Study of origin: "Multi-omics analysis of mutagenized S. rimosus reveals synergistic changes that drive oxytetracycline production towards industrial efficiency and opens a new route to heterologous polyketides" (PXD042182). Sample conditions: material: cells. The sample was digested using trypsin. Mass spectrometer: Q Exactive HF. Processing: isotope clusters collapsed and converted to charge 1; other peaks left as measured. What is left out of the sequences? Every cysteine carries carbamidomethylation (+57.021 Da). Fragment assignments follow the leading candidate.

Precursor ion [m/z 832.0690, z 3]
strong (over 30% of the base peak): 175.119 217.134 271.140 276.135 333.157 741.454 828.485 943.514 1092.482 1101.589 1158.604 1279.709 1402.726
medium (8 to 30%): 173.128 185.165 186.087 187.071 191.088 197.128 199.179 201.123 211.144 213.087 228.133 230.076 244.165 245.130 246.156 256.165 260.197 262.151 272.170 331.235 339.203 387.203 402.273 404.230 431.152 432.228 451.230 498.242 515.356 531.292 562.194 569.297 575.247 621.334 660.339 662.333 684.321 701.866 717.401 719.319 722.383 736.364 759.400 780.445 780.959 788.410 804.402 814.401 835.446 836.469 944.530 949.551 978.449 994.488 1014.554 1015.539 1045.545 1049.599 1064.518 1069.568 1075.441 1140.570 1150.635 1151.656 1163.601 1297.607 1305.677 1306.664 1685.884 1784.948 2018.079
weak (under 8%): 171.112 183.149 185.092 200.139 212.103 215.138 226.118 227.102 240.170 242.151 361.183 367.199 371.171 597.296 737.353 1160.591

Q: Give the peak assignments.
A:
ion	m/z
internal GVV	256.165
y2	260.197
b2	276.135
y3	331.235
b3	333.157
y4	402.273
a4	404.230
internal SNDN	431.152
b4	432.228
y5	515.356
b5	531.292
internal PFGSAD	575.247
b6	662.333
y14 2+	701.866
y7	741.454
y8	828.485
y9	943.514
b9	978.449
y10	1014.554
b10	1092.482
y11	1101.589
y12	1158.604
y13	1305.677
y14	1402.726

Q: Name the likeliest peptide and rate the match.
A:
* FQGVVMSNDNPFGSADSPELAALK	99%

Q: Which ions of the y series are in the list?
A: y2, y3, y4, y5, y7, y8, y9, y10, y11, y12, y13 and y14.

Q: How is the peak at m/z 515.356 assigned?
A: For m/z 515.356, the assignment is y5: the last 5 residues (LAALK), charge 1+.